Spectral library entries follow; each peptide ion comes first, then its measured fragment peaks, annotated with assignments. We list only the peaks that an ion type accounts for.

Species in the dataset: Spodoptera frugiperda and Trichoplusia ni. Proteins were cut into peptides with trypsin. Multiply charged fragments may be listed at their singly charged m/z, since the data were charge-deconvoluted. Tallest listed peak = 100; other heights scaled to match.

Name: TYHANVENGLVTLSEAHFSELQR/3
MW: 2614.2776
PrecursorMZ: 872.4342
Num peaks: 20
110.072 100 imm(H)
175.119 25 y1
181.108 13 internal-HA-CO
186.087 14 internal-AN
209.103 33 internal-HA
237.122 16 a2
402.177 54 b3
414.200 13 internal-ANVE
416.261 13 y3
473.214 13 b4
632.338 24 y5
779.404 34 y6
916.463 47 y7
987.497 28 y8
1099.518 18 b10
1116.542 17 y9
1203.578 48 y10
1316.659 14 y11
1417.706 41 y12
1516.775 13 y13
Confidence: confident, 99%

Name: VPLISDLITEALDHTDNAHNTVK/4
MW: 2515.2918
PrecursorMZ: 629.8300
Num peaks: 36
110.072 34 imm(H)
129.102 18 y1-H2O
130.086 19 y1-NH3
147.113 26 y1
169.133 28 a2
183.149 60 internal-PL-CO
197.128 37 b2
203.102 23 internal-TE-CO
211.144 58 internal-PL
231.097 30 internal-TE
302.134 27 internal-TEA
310.212 23 b3
316.150 40 internal-ISD
324.228 31 internal-PLI
429.235 18 internal-LISD
461.271 30 y4
526.288 53 internal-PLISD
598.331 18 y5
625.356 48 b6
639.375 35 internal-PLISDL
710.445 21 a7
738.439 39 b7
782.870 15 y14^2
898.436 18 y8
999.484 34 y9
1118.531 28 y10-H2O
1136.543 61 y10
1233.557 18 y11-H2O
1251.572 16 y11
1364.655 25 y12
1435.690 69 y13
1546.724 35 y14-H2O
1647.762 36 y15-H2O
1665.779 100 y15
1778.866 18 y16
2094.004 20 y19
Confidence: confident, 99%

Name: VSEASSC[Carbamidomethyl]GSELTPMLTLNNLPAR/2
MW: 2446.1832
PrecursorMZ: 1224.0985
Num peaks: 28
133.043 3 imm(C(cam))
169.097 3 b2-H2O
175.119 10 y1
187.107 3 b2
199.072 3 internal-SE-H2O
217.082 5 internal-SE
270.109 2 internal-SEA-H2O
288.118 6 internal-SEA
298.139 6 b3-H2O
316.152 2 b3
326.181 3 y3-NH3
343.209 24 y3
387.188 3 b4
456.211 3 b5-H2O
456.293 5 y4
570.338 4 y5
684.378 8 y6
797.461 7 y7
898.511 17 y8
1011.589 6 y9
1239.687 100 y11
1340.736 35 y12
1453.820 16 y13
1582.858 9 y14
1669.890 5 y15
1726.916 11 y16
1886.957 6 y17
1973.988 5 y18
Confidence: confident, 99%

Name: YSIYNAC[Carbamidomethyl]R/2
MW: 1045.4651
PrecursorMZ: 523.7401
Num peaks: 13
136.076 100 imm(Y)
175.119 15 y1
223.108 27 a2
233.092 8 b2-H2O
251.103 17 b2
318.123 10 y2-NH3
335.149 6 y2
406.187 10 y3
503.202 6 y4-NH3
520.229 29 y4
683.293 64 y5
796.375 27 y6
883.408 31 y7
Confidence: confident, 99%

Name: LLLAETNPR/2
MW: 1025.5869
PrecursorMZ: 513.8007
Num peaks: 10
175.119 19 y1
199.181 100 a2
227.176 58 b2
255.146 27 y2-NH3
272.172 16 y2
487.263 28 y4
616.305 32 y5
687.342 70 y6
800.426 81 y7
913.508 8 y8
Confidence: confident, 99%